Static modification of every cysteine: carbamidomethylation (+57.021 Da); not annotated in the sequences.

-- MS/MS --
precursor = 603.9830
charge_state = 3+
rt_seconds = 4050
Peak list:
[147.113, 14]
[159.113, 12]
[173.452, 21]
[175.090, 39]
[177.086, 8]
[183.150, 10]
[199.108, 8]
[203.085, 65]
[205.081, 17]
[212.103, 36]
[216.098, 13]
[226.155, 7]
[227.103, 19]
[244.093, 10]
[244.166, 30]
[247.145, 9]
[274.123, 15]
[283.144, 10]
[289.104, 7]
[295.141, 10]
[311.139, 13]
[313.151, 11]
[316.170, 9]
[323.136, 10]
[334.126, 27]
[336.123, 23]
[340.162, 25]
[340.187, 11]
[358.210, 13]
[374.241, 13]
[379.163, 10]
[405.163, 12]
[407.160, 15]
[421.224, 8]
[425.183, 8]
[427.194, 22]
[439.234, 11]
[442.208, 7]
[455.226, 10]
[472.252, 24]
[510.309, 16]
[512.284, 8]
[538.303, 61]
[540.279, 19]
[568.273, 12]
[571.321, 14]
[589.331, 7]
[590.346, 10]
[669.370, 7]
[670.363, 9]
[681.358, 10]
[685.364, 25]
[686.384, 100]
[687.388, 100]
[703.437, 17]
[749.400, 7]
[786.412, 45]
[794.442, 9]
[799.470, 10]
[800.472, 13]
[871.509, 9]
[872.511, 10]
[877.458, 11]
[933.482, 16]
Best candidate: KYFVPNQFTNVNNPK
How sure: 99%
Other candidates: -
Modified residues: none | Elemental formula: C84H124N22O23 | Monoisotopic mass: 1808.9210 Da | Precursor error: +3.4 ppm | Backbone bonds with an ion: 11 of 14 | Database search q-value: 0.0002 | Source protein: cysteine synthase (cysK, D5RBE8) | Position in protein: 136-150 | Taxon: Fusobacterium nucleatum | Order taken from the database: K1-F3, P5-N6
Fragment matches:
* 538.303 = b4
* 786.412 = y7
* 244.166 = y2
* 685.364 = y6
* 340.162 = int(PNQ)
* 472.252 = y4
* 933.482 = y8
* 510.309 = a4
* 147.113 = y1
* 571.321 = y5
* 358.210 = y3
* 877.458 = b7
* 439.234 = b3
* 455.226 = y4-NH3
* 421.224 = b3-H2O
* 442.208 = int(NVNN)
* 226.155 = y2-H2O
* 749.400 = b6

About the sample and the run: Derived from Fusobacterium nucleatum subsp. nucleatum ATCC 23726. Proteolysis: trypsin. The instrument in this experiment was Orbitrap Fusion; ions were fragmented by HCD.